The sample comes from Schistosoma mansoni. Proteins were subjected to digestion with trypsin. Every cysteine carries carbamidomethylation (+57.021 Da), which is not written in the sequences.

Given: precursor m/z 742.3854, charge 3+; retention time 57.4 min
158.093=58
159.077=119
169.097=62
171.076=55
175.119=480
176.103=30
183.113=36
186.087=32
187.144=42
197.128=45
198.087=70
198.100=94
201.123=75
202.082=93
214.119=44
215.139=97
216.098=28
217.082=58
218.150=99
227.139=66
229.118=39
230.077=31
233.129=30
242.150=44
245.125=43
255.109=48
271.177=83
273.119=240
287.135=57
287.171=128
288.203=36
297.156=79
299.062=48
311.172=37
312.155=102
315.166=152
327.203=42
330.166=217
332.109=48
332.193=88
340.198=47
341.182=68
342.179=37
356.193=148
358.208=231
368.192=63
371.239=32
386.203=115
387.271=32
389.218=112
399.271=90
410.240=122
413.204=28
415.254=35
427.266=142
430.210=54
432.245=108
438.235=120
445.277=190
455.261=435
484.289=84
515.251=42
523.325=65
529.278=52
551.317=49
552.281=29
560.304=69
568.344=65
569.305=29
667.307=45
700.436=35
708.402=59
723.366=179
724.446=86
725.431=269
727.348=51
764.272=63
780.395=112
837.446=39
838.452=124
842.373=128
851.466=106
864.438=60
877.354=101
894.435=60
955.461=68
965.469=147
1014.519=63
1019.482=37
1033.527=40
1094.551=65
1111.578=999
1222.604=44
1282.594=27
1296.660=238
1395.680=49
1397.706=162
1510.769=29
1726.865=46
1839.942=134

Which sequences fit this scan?
ASGGILTDLTGQPYKYDLNAK, near certain, 99%

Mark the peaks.
218.15 is y2, 332.19 is y3, 445.28 is y4, 560.30 is y5, 723.37 is y6, 851.47 is y7, 1014.52 is y8, 1111.58 is y9, 1296.66 is y11, 1397.71 is y12, 1726.87 is y15, 1839.94 is y16, 159.08 is b2, 216.10 is b3, 273.12 is b4, 386.20 is b5, 201.12 is y2-NH3, 315.17 is y3-NH3, 427.27 is y4-H2O, 1094.55 is y9-NH3, 1222.60 is y10-NH3, 198.09 is b3-H2O, 255.11 is b4-H2O, 368.19 is b5-H2O, 245.13 is a4, 358.21 is a5, 202.08 is SGG internal, 287.14 is TGQ internal, 312.16 is LTD-H2O internal, 330.17 is LTD internal, 389.22 is PYK internal, 552.28 is PYKY internal, 667.31 is PYKYD internal, 780.40 is PYKYDL internal